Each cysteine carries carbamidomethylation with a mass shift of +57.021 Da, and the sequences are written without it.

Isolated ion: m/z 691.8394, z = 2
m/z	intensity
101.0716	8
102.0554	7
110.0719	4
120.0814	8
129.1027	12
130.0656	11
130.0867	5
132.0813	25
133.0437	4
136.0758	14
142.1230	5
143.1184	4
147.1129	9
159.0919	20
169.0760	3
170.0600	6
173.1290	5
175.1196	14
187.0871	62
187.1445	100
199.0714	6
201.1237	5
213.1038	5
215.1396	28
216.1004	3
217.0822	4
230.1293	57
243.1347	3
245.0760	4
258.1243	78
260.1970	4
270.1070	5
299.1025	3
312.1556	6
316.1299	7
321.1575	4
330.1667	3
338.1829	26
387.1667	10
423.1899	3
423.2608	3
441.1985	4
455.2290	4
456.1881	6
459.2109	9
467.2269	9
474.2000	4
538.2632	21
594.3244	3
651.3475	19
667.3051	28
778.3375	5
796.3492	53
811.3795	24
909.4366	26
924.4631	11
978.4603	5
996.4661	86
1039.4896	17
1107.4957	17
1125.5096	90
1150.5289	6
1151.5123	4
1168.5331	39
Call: TIEDLCGGNYLK
ID confidence: 99%
Elemental formula: C59H95N15O21S | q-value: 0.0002 | Protein: 26S proteasome regulatory subunit RPN6 (PF3D7_1402300, Q8IM66) | Position in protein: 21-32 | Taxon: Plasmodium falciparum | Precursor neutral mass: 1381.664 Da
Assigned peaks: 187.14 a2, 1168.53 y10, 215.14 b2, 811.38 y7, 651.35 y6, 1039.49 y9, 136.08 immonium Y, 129.10 y1-H2O, 924.46 y8, 147.11 y1, 459.21 b4, 102.06 immonium E, 1150.53 y10-H2O, 130.09 y1-NH3, 260.20 y2, 441.20 b4-H2O, 1151.51 y10-NH3, 133.04 immonium C(cam), 423.26 y3, 594.32 y5

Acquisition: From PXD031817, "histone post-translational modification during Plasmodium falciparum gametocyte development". Sampled organism(s): Plasmodium falciparum 3D7. The peptides result from digestion with trypsin. Spectrometer: Q Exactive Plus.